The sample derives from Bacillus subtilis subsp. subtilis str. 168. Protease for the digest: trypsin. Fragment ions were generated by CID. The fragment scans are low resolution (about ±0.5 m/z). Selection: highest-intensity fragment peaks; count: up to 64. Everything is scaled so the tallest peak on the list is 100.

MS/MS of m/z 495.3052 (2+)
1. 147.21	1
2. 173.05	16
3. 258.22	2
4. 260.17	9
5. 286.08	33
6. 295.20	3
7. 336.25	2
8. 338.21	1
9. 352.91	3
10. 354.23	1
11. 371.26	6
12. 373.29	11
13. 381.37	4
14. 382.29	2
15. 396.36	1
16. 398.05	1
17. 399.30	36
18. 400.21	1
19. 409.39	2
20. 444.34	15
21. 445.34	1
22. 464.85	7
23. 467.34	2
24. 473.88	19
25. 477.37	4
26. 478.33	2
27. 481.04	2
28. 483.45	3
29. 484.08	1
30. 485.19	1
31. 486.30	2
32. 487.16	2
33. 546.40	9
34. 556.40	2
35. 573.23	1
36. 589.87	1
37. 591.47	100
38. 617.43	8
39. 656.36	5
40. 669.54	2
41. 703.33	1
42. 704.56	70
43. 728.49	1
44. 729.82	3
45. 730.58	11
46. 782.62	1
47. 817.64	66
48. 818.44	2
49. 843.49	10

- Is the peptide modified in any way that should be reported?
  Yes. Modification list: carbamylation on the N-terminus.

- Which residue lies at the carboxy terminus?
  Lysine, i.e. K.

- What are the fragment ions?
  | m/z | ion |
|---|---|
| 147.21 | y1 |
| 260.17 | y2 |
| 373.29 | y3 |
| 444.34 | y4 |
| 591.47 | y5 |
| 704.56 | y6 |
| 352.91 | y6^2 |
| 817.64 | y7 |
| 409.39 | y7^2 |
| 173.05 | b1 |
| 286.08 | b2 |
| 399.30 | b3 |
| 546.40 | b4 |
| 617.43 | b5 |
| 730.58 | b6 |
| 843.49 | b7 |
| 381.37 | b3-18 |
| 371.26 | a3 |
| 400.21 | b3+i |
| 445.34 | y4+i |
| 818.44 | y7+i |

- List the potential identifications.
  (carb)-ELIFAILK
Reliability: probable, 90%

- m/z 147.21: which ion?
  At m/z 147.21: y1, corresponding to the last residue (K), charge 1+.

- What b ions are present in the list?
  b1, b2, b3, b4, b5, b6 and b7.

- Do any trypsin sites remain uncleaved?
  No.